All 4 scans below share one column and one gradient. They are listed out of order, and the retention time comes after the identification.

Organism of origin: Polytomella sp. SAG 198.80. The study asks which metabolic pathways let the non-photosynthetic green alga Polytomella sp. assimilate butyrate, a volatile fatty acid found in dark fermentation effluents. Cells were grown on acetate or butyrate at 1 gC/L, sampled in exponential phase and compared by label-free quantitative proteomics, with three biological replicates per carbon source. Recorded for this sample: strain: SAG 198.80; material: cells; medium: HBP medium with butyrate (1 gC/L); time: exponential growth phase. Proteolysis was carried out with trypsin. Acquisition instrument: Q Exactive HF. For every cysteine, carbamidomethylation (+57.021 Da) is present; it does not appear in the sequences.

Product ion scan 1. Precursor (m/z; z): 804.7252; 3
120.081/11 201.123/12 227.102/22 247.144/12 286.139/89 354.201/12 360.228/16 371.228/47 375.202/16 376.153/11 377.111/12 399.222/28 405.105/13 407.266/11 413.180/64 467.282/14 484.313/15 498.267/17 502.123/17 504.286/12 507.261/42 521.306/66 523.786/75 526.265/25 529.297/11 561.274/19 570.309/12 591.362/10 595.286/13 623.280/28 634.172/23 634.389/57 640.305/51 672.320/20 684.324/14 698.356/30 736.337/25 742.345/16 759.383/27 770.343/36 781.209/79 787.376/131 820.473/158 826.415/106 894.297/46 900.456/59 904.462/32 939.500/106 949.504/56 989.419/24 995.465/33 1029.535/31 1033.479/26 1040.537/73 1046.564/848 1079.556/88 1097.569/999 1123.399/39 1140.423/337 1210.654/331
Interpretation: VFIM[Oxidation]DNCEDIIPEWLNFIK (confident)
Explained peaks: 120.081 = F immonium, 247.144 = b2, 360.228 = b3, 375.202 = int LNF, 376.153 = int IM[Oxidation]D, 377.111 = int M[Oxidation]DN, 405.105 = int CED, 407.266 = y3, 413.180 = int PEW, 504.286 = y4-NH3, 507.261 = b4, 521.306 = y4, 523.786 = y8++, 526.265 = int IPEW, 634.389 = y5, 640.305 = int PEWLN, 736.337 = b6, 787.376 = int PEWLNF, 820.473 = y6, 949.504 = y7, 1029.535 = y8-NH3, 1046.564 = y8, 1123.399 = b9-NH3, 1140.423 = b9
Probably co-isolated: LGDLIGTLQQFFTR (2+), giving 286.139 = b3, 399.222 = b4, 698.356 = y5, 826.415 = y6, 939.500 = y7, 1097.569 = y9, 1210.654 = y10
RT (min): 65.4

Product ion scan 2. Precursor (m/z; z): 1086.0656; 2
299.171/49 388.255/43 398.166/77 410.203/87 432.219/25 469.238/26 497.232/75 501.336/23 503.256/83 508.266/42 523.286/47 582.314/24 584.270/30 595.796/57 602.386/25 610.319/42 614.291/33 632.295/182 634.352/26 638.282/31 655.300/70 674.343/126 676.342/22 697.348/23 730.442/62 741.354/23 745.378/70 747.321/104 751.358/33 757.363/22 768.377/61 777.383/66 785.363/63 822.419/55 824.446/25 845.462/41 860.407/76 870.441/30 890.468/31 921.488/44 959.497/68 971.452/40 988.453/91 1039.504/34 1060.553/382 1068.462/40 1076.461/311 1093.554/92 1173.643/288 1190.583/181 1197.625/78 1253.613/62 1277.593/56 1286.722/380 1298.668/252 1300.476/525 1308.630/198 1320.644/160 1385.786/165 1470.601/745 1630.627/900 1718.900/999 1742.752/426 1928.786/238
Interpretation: MVASPDGQVIITNDGATILQK (confident)
Explained peaks: 388.255 = y3, 501.336 = y4, 602.386 = y5, 730.442 = y7, 845.462 = y8, 959.497 = y9, 1060.553 = y10, 1093.554 = b11-H2O, 1173.643 = y11, 1286.722 = y12, 1308.630 = b13-H2O, 1385.786 = y13
RT (min): 35.5

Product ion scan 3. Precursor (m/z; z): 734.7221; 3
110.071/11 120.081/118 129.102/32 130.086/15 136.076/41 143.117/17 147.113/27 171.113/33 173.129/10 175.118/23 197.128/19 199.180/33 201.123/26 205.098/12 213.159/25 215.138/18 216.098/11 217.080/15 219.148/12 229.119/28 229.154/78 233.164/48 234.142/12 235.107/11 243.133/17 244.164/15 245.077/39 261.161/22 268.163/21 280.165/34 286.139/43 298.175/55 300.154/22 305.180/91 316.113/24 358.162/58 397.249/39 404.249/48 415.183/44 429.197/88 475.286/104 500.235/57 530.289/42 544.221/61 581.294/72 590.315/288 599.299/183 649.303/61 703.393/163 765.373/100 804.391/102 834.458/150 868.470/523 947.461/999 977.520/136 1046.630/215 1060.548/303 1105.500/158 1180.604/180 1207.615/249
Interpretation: VADELAPSIVFIDEIDAVGTK (confident)
Explained peaks: 120.081 = F immonium, 129.102 = y1-H2O, 130.086 = y1-NH3, 143.117 = a2, 147.113 = y1, 171.113 = b2, 173.129 = int SI-CO, 201.123 = int SI, 213.159 = int IV, 215.138 = int EL-CO, 217.080 = int DE-CO, 229.119 = int ID, 233.164 = int FI-CO, 243.133 = int EL, 245.077 = int DE, 261.161 = int FI, 280.165 = int PSI-H2O, 286.139 = b3, 298.175 = int PSI, 300.154 = int IDA, 305.180 = y3, 316.113 = int ADE, 358.162 = int DEL, 404.249 = y4, 415.183 = b4, 429.197 = int ADEL, 475.286 = y5, 581.294 = b6-H2O, 590.315 = y6, 599.299 = b6, 703.393 = y7, 765.373 = b8-H2O, 947.461 = y9, 977.520 = b10-H2O, 1060.548 = y10, 1207.615 = y11
RT (min): 62.4

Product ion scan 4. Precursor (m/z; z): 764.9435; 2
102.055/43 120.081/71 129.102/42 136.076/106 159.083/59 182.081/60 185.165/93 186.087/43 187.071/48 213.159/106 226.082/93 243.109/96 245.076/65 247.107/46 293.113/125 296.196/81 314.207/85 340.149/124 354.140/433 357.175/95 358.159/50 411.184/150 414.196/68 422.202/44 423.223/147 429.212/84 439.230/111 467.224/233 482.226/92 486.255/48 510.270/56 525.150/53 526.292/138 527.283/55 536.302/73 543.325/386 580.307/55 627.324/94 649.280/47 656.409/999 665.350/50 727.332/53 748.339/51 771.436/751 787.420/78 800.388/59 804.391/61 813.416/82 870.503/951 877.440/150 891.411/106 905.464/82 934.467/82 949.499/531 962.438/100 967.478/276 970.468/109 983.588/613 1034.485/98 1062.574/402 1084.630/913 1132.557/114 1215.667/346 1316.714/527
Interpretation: VLTMTLVDLPGLTR (confident)
Explained peaks: 185.165 = a2, 213.159 = b2, 296.196 = b3-H2O, 314.207 = b3, 526.292 = y5-NH3, 543.325 = y5, 656.409 = y6, 771.436 = y7, 870.503 = y8, 983.588 = y9, 1084.630 = y10, 1215.667 = y11, 1316.714 = y12
RT (min): 53.9